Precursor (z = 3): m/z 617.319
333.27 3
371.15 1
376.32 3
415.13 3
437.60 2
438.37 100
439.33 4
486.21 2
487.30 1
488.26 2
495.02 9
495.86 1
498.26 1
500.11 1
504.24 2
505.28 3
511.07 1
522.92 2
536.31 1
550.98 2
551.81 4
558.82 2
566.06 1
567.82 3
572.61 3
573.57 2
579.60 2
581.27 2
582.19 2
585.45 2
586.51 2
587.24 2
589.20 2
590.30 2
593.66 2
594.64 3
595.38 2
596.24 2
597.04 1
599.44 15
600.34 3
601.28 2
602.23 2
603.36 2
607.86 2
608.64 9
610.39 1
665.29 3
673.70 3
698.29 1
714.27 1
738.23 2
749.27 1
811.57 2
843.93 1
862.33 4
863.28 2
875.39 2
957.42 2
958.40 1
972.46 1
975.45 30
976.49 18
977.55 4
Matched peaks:
665.29 → y3 +C[+57.0215]EK[+229.1629]
333.27 → y3(2+)
875.39 → y5 +PL
438.37 → y5(2+)
495.02 → y6(2+) +I
862.33 → b7
975.45 → b8 +I
863.28 → b7+i
976.49 → b8+i
Best match: DLFEDELIPLC[+57.0215]EK[+229.1629] [very high, 99%]
PTMs: carbamidomethylation on C11 and a TMT 6/10/11-plex tag on K13
Molecular formula: C80[13C]4H133N16[15N]O27S
Backbone bonds with an ion: 3 of 12
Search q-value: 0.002
From protein: APOBEC1 complementation factor (A1cf, Q923K9)
Neutral mass: 1848.935 Da

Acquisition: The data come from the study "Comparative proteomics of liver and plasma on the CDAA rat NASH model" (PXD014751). Organism: Rattus norvegicus. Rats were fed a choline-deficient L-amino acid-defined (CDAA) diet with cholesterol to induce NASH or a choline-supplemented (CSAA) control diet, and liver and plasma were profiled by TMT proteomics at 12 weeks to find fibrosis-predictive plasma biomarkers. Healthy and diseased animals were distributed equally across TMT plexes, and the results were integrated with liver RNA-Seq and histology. Experimental condition: strain: Han Wistar (RjHan:WI); time: 12 weeks on diet; diet: CDAA and CSAA animals mixed in one TMT plex. Digested with trypsin. The mass spectrometer used was Orbitrap Fusion Lumos, with CID as the fragmentation method. Expect fragment mass errors of up to 0.5 m/z.